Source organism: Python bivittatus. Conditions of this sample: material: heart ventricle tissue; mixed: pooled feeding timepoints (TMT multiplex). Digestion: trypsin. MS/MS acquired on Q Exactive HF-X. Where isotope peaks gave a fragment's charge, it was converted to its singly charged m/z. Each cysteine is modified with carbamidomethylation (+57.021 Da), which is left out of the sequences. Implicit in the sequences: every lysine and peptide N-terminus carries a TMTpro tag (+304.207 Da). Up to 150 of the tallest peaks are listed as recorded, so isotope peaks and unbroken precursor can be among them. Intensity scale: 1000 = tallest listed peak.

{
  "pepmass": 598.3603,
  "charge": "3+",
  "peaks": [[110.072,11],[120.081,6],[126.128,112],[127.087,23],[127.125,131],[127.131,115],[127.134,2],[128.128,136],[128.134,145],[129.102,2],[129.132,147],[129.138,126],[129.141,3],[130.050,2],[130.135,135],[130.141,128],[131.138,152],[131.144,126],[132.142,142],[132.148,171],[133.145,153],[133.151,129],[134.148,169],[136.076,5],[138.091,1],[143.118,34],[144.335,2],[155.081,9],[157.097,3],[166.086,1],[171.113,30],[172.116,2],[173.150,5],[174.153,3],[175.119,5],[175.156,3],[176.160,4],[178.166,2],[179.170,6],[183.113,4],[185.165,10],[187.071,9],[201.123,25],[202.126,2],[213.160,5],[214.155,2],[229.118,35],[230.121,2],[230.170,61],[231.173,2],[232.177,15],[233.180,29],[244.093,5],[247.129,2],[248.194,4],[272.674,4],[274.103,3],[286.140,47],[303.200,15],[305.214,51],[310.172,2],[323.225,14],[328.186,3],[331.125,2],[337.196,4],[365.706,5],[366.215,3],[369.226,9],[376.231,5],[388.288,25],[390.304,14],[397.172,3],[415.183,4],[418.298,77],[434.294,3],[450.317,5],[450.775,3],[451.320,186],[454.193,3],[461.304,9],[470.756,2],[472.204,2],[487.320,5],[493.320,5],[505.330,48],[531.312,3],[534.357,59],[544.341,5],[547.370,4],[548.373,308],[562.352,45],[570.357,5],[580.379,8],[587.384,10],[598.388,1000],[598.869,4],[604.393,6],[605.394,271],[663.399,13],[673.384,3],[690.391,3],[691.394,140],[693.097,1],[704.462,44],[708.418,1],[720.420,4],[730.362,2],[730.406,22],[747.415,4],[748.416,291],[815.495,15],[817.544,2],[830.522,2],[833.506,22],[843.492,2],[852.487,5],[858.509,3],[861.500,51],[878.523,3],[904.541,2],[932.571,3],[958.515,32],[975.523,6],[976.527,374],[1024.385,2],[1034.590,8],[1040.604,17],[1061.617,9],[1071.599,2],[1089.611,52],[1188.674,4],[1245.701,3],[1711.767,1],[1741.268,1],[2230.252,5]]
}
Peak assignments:
  976.527 b7
  548.373 y2
  748.416 b5
  605.394 y3
  451.320 y1
  132.148 tag reporter
  134.148 tag reporter
  133.145 tag reporter
  131.138 tag reporter
  129.132 tag reporter
  128.134 tag reporter
  132.142 tag reporter
  691.394 b4
  128.128 tag reporter
  130.135 tag reporter
  127.125 tag reporter
  133.151 tag reporter
  130.141 tag reporter
  129.138 tag reporter
  131.144 tag reporter
  127.131 tag reporter
  126.128 tag reporter
  418.298 b1
  534.357 a3
  1089.611 b8
  861.500 b6
  305.214 tag ion
  505.330 b2
  286.140 internal GID
  562.352 b3
  704.462 y4
  229.118 internal ID
  143.118 internal GI-CO
  958.515 b7-H2O
  171.113 internal GI
  201.123 internal ID-CO
  127.087 internal GP-CO
  730.406 b5-H2O
  833.506 a6
  303.200 y3(2+)
  390.304 a1
  663.399 a4
  185.165 internal LV-CO
  587.384 y3-H2O
  187.071 internal GE
  1061.617 a8
  155.081 internal GP
  544.341 b3-H2O
  213.160 internal LV
  487.320 b2-H2O
  244.093 internal GEG
  415.183 internal EGID
  1188.674 b9
  720.420 a5
  1245.701 b10
  274.103 internal SGE
  932.571 y6
  434.294 y1-NH3
  328.186 internal DLV
  157.097 internal VG
  129.141 tag reporter
  673.384 b4-H2O
  331.125 internal SGEG
  127.134 tag reporter
  230.121 internal ID M+1
  843.492 b6-H2O
  1071.599 b8-H2O
  817.544 y5
  129.102 internal VG-CO
  202.126 internal ID-CO M+1
  172.116 internal GI M+1
Peptide call: LSGEGIDLVGPK (prob. 0.99)
Modified residues: only the fixed ones; Molecular formula: C68[13C]14H139N15[15N]4O24; Calculated mass: 1792.0591 Da; Mass error: -0.0 ppm; Matched intensity: 77%; Bonds covered: 11 of 11; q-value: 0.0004; Source protein: LOW QUALITY PROTEIN: neuroblast differentiation-associated protein AHNAK-like (LOC103063636, A0A9F5N5L0); Residues: 3438-3449; Observed mass: 1792.059 Da; Stretches of unproven order: none